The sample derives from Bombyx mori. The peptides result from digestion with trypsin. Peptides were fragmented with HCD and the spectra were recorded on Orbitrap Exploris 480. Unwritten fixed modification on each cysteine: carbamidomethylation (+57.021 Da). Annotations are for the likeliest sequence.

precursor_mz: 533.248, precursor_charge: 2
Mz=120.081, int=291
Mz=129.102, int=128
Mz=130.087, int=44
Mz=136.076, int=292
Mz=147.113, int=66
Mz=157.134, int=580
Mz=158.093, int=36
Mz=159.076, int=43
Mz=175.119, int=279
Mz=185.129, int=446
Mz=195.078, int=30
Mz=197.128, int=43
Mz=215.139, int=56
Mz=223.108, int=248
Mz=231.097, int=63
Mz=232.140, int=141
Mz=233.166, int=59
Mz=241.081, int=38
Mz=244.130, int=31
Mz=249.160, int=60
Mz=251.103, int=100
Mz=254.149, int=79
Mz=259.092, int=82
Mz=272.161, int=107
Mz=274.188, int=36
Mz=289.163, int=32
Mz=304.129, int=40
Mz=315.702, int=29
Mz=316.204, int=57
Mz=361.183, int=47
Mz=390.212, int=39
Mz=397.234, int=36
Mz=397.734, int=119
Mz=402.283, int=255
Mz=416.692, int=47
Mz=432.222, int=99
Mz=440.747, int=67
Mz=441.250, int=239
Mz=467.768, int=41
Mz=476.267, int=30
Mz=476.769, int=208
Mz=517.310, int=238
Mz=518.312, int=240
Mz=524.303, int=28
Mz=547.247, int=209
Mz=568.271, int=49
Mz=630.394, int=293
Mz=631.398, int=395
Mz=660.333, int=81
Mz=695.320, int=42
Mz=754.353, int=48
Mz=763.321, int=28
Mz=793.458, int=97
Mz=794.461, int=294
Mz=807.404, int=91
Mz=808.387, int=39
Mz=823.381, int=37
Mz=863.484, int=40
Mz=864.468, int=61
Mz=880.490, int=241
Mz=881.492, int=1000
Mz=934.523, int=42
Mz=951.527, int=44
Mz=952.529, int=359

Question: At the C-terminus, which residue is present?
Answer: Arginine (R)

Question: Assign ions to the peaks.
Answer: F immonium (120.081), y1-NH3 (158.093), y1 (175.119), a2 (231.097), y2 (232.140), b2-H2O (241.081), b2 (259.092), y3 (361.183), y4 (432.222), y5 (547.247), y6 (660.333), y7 (807.404)

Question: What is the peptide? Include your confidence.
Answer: EEFIDAEGR
Certainty: 0.99
Apparently also in the isolation window: LASYLDKVR (2+), giving b2 (185.129), b3 (272.161), y2 (274.188), y3 (402.283), y4 (517.310), y5 (630.394), y6 (793.458), y7 (880.490), y8 (951.527)